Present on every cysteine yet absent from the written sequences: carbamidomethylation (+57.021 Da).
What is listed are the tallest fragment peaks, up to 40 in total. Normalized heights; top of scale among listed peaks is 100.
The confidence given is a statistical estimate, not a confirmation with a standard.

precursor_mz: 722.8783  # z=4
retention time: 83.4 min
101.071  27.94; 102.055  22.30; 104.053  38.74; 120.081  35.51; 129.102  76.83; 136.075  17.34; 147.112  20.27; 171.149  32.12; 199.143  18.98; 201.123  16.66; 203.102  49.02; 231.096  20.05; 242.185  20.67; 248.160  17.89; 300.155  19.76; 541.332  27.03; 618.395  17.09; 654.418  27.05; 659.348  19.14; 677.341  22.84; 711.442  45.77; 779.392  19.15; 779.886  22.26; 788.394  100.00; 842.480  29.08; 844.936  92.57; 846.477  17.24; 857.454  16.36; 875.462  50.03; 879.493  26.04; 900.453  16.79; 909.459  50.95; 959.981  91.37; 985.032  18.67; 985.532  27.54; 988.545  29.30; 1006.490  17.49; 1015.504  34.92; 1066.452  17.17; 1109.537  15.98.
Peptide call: LKDIALGMQTEIEEQDDILDRLTTK
Certainty: 99%
Calculated mass: 2887.4849 Da | Precursor mass error: -0.3 ppm | Backbone bonds with an ion: 13 of 24 | Precursor neutral mass: 2887.484 Da | Order taken from the database: L1-K2, D3-A5, Q15-D20, R21-T23
Annotation: y1+ 147.112, y2+ 248.160, y5+ 618.395, y11++ 659.348, y13++ 788.394, y14++ 844.936, y15++ 909.459, y16++ 959.981, b2+ 242.185, b5+ 541.332, b6+ 654.418, b7+ 711.442, b8+ 842.480, y1-H2O+ 129.102, y13-H2O++ 779.392, y13-NH3++ 779.886, y15-H2O++ 900.453, y17-NH3++ 1015.504, y19-NH3++ 1109.537, int TT 203.102, int TE 231.096, int DIA 300.155, immonium Q 101.071, immonium E 102.055, immonium M 104.053

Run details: Sample species: Homo sapiens. Proteolytic enzyme: trypsin. Peptide fragmentation: HCD.